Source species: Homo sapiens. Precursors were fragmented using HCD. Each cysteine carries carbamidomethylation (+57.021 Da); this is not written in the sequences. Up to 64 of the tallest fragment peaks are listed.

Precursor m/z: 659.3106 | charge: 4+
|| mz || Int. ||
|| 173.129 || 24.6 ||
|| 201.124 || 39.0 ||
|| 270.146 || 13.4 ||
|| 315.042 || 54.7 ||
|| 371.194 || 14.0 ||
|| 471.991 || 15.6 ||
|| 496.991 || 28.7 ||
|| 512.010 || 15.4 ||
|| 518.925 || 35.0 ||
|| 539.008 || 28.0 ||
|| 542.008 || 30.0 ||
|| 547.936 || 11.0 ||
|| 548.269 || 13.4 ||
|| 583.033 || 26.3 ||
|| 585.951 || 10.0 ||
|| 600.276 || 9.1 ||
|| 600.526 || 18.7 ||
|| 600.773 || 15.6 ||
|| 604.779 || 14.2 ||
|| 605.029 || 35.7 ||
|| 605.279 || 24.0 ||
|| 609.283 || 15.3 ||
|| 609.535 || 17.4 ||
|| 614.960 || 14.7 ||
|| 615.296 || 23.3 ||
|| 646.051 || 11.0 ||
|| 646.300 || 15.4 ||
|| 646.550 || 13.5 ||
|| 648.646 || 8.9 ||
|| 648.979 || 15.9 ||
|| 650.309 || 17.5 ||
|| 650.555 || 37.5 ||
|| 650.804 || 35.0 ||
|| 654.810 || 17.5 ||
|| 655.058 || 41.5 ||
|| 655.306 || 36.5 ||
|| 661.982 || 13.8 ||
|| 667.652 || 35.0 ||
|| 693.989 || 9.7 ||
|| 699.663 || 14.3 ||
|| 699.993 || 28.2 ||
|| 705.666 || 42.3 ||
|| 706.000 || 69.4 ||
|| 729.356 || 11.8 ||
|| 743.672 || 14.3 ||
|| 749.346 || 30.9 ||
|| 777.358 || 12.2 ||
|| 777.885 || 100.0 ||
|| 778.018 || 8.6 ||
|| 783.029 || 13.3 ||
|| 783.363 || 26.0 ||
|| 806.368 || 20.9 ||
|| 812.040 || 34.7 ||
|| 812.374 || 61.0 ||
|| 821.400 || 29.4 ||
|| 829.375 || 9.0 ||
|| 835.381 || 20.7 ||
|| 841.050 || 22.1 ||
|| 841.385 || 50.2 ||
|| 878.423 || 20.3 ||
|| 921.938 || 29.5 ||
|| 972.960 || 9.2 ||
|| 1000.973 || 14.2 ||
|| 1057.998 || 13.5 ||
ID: ISSTMNGTSNSPSGNHQSSFANRPR
Probability correct: 0.99
Close rivals: n/a
PTMs: none
Molecular formula: C105H168N38O40S
Error: +5.0 ppm
Intensity explained: 61%
Bonds covered: 12 of 24
Source protein: Polycomb complex protein BMI-1 (BMI1, P35226)
Protein positions: 289-313
Protein's organism: Homo sapiens
Peaks accounted for: 173.129 -> a2 | 201.124 -> b2 | 270.146 -> b3-H2O | 371.194 -> b4-H2O | 518.925 -> y14+++ | 547.936 -> y15+++ | 548.269 -> y15+++ isotope | 585.951 -> y16+++ | 609.283 -> y23++++ | 609.535 -> y23++++ isotope | 614.960 -> y17+++ | 615.296 -> y17+++ isotope | 648.646 -> y18+++ | 648.979 -> y18+++ isotope | 654.810 -> precursor-H2O++++ | 655.058 -> precursor-NH3++++ | 655.306 -> precursor-NH3++++ isotope | 667.652 -> y19+++ | 705.666 -> y20+++ | 706.000 -> y20+++ isotope | 729.356 -> y13++ | 749.346 -> y21+++ | 777.885 -> y14++ | 783.029 -> y22+++ | 783.363 -> y22+++ isotope | 812.040 -> y23+++ | 812.374 -> y23+++ isotope | 821.400 -> y15++ | 841.050 -> y24+++ | 841.385 -> y24+++ isotope | 878.423 -> y16++ | 921.938 -> y17++ | 1000.973 -> y19++ | 1057.998 -> y20++